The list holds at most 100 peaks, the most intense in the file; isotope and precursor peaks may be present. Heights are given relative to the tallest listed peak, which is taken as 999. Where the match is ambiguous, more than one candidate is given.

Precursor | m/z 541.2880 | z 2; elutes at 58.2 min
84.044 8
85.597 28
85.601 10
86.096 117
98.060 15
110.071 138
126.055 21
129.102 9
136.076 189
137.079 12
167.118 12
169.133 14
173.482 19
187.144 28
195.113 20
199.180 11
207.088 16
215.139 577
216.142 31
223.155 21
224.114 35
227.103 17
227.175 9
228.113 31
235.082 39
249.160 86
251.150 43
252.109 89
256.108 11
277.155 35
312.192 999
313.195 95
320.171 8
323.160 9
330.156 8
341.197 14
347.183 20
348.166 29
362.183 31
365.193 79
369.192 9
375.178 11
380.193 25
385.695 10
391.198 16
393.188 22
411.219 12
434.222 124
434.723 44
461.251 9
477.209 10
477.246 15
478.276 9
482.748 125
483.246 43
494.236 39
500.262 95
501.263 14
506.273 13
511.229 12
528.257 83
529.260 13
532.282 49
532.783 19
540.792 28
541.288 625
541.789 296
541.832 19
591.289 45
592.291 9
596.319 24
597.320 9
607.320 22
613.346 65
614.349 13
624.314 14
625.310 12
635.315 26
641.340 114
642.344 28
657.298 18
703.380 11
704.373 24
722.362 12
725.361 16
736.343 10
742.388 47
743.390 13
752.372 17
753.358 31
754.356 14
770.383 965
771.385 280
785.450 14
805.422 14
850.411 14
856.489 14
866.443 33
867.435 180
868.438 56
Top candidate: YLNHLEPPV (confidence 99%)
Calculated monoisotopic mass: 1080.5604 Da; Precursor error: +1.0 ppm; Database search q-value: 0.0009; From protein: Nuclear protein localization protein 4 homolog (NPLOC4, Q8TAT6); Organism: Homo sapiens; Precursor neutral mass: 1080.561 Da
Peaks accounted for:
- 84.044: imm E-H2O
- 86.096: imm L/I
- 110.071: imm H
- 136.076: imm Y
- 137.079: imm Y+i
- 167.118: internal-PP-CO
- 195.113: internal-PP
- 215.139: y(2)
- 216.142: y(2)+i
- 223.155: internal-HL-CO
- 224.114: internal-NH-CO
- 227.103: internal-EP
- 249.160: a(2)
- 251.150: internal-HL
- 252.109: internal-NH
- 277.155: b(2)
- 312.192: y(3)
- 313.195: y(3)+i
- 362.183: internal-HLE-H2O
- 365.193: internal-LNH
- 380.193: internal-HLE
- 385.695: b(6)^2
- 391.198: b(3)
- 434.222: b(7)^2
- 434.723: b(7)^2+i
- 477.246: internal-HLEP
- 478.276: internal-LNHL
- 482.748: b(8)^2
- 483.246: b(8)^2+i
- 494.236: internal-NHLE
- 500.262: a(4)
- 501.263: a(4)+i
- 511.229: b(4)-NH3
- 528.257: b(4)
- 529.260: b(4)+i
- 532.282: p-H2O^2
- 532.783: p-H2O^2+i
- 541.288: p^2
- 541.789: p^2+i
- 613.346: a(5)
- 614.349: a(5)+i
- 624.314: b(5)-NH3
- 641.340: b(5)
- 642.344: b(5)+i
- 742.388: a(6)
- 743.390: a(6)+i
- 752.372: b(6)-H2O
- 753.358: b(6)-NH3
- 754.356: b(6)-NH3+i
- 770.383: b(6)
- 771.385: b(6)+i
- 805.422: y(7)
- 850.411: b(7)-NH3
- 867.435: b(7)
- 868.438: b(7)+i

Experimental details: The sample material stems from Homo sapiens. Sample conditions: run type: fraction series; strain: SK-N-MC expressing HLA-A*02:01; material: cells; health: Ewing sarcoma; treatment: interferon gamma; dose: 100 IU/mL; time: 24 h; extract: HLA class I peptides (bb7.2 immunoprecipitation); fraction: 9. Sample preparation did not include digestion with a protease. Recorded with HCD fragmentation (instrument: Orbitrap Fusion).